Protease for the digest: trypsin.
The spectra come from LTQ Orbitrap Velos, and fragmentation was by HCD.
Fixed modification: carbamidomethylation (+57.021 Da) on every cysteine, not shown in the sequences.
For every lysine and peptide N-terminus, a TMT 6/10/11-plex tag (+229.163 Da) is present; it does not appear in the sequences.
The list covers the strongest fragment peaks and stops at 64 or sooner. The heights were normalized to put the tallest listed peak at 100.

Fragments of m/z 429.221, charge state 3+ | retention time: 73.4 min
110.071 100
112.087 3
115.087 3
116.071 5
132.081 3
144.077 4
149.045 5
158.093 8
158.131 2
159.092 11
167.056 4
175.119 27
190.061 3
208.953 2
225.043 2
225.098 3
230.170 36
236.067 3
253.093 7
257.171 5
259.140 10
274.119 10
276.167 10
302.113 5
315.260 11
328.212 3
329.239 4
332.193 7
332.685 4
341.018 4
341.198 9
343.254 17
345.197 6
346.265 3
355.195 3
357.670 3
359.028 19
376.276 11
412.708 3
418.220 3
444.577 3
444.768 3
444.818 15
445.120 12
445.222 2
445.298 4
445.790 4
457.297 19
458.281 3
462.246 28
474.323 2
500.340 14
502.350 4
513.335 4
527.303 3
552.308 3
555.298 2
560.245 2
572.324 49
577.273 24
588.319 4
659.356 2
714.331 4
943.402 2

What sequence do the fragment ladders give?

Precursor neutral mass is 1284.641 Da (m/z 429.221, charge state 3+).

Starting from water plus a proton (19.018), the y series reads from the C-terminus:
y1 175.119: +156.101 = R
y2 276.167: +101.048 = T
y3 462.246: +186.079 = W
y4 577.273: +115.027 = D
y5 714.331: +137.058 = H
y7 943.402: +229.071 = maybe D + N; order not shown
Delta (MH+ - last y): 342.25 = L/I with the terminal +229.16

The b series goes from the N-terminus, and its starting value is a proton (1.007):
b1 343.254: +342.247 = L/I with the terminal +229.16
b2 457.297: +114.043 = N
b3 572.324: +115.027 = D

The peptide matched here is INDHDWTR; its mass is calculated as 1284.641 Da. The mass differences alone cannot distinguish L from I.

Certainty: very strong, 99%
Peak assignments:
110.071,imm(H)
112.087,imm(R-NH3)
158.093,y(1)-NH3
159.092,imm(W)
175.119,y(1)
225.098,internal DH-CO
230.170,intact tag
253.093,internal DH
259.140,y(2)-NH3
274.119,internal DW-CO
276.167,y(2)
302.113,internal DW
315.260,a(1)
343.254,b(1)
355.195,b(4)²⁺
357.670,y(5)²⁺
412.708,b(5)²⁺
445.222,y(3)-NH3
457.297,b(2)
462.246,y(3)
555.298,b(3)-NH3
560.245,y(4)-NH3
572.324,b(3)
577.273,y(4)
714.331,y(5)
943.402,y(7)